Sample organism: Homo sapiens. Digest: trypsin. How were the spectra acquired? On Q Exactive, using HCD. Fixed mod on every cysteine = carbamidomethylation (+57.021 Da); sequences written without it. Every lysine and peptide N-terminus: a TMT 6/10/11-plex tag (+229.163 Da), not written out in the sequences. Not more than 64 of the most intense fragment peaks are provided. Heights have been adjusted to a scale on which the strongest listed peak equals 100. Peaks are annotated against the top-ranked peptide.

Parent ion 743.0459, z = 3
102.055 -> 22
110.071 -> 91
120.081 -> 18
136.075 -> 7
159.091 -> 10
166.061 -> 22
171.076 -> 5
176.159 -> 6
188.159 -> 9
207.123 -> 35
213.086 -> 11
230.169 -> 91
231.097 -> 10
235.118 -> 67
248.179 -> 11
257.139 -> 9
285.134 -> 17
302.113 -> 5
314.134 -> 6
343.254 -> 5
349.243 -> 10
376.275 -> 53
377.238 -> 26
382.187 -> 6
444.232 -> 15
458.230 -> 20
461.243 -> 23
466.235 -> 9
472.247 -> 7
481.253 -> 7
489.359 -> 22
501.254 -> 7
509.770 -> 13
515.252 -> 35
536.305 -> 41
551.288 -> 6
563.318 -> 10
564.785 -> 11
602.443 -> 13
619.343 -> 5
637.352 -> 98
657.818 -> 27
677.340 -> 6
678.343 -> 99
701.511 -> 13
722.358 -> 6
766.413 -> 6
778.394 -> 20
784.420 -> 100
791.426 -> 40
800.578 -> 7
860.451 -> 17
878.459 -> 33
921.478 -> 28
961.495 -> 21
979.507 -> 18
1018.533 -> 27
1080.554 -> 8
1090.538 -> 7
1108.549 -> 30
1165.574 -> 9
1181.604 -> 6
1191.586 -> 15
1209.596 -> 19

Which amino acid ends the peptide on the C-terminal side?
The residue is lysine (K).

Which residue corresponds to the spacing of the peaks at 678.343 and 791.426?
Peak-to-peak difference 113.083; matches leucine or isoleucine (L/I), residue mass 113.084.

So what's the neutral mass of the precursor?
2226.116 Da [(m/z − 1.00728) × 3].

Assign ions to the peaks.
y1 = 376.275, y2 = 536.305, y3 = 637.352, y4 = 784.420, y5 = 921.478, y5 2+ = 461.243, y6 = 1018.533, y6 2+ = 509.770, b1 = 377.238, b2 = 563.318, b3 = 678.343, b4 = 791.426, b5 = 878.459, b6 = 979.507, b7 = 1108.549, b8 = 1209.596, b10 2+ = 722.358, y3-H2O = 619.343, y4-H2O = 766.413, y6-NH3 2+ = 501.254, y7-H2O 2+ = 551.288, b5-H2O = 860.451, b6-H2O = 961.495, b7-H2O = 1090.538, b8-H2O = 1191.586, a1 = 349.243, a7 = 1080.554, a8 = 1181.604, int. PH-CO = 207.123, int. TE-H2O = 213.086, int. TE = 231.097, int. PH = 235.118, int. HF-CO = 257.139, int. HF = 285.134, int. WD = 302.113, int. PHF = 382.187, imm E = 102.055, imm H = 110.071, imm F = 120.081, imm W = 159.091, cleaved tag = 230.169

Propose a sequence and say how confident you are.
FWDLSTETPHFTCK (confident, 99%)
Probable second peptide in the scan: GTMTTGHNVADLVVILK [z=3] - y2 = 489.359, y3 = 602.443, y4 = 701.511, b6 = 778.394, y5 = 800.578